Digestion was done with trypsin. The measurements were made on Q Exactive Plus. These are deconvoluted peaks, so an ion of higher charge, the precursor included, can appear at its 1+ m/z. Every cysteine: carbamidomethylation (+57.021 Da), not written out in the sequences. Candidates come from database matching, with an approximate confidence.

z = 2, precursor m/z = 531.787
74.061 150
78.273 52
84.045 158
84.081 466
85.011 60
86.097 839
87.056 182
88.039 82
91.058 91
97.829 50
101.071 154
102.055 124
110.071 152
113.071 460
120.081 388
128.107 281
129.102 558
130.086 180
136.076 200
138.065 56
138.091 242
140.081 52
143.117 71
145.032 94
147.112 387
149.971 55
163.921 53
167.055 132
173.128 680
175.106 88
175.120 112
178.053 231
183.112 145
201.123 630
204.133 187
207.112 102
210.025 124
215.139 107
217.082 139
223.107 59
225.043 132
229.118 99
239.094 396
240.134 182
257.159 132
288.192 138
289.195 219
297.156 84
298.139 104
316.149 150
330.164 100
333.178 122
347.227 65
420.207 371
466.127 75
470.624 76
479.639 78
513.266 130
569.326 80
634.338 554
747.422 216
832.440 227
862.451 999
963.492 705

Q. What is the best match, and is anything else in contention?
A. VTDLTLSEGK, probability 0.99

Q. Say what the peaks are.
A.
- Imm-T, 74.06
- Imm-E-H2O, 84.05
- Imm-K-NH3, 84.08
- Imm-L/I, 86.10
- Imm-D, 88.04
- Imm-E, 102.06
- y1-H2O, 129.10
- y1-NH3, 130.09
- y1, 147.11
- a2, 173.13
- b2-H2O, 183.11
- b2, 201.12
- y2, 204.13
- internal-LT, 215.14
- internal-TD, 217.08
- internal-DL, 229.12
- b3-H2O, 298.14
- b3, 316.15
- internal-TDL, 330.16
- y3, 333.18
- y4, 420.21
- y6, 634.34
- y7, 747.42
- y8, 862.45
- y9, 963.49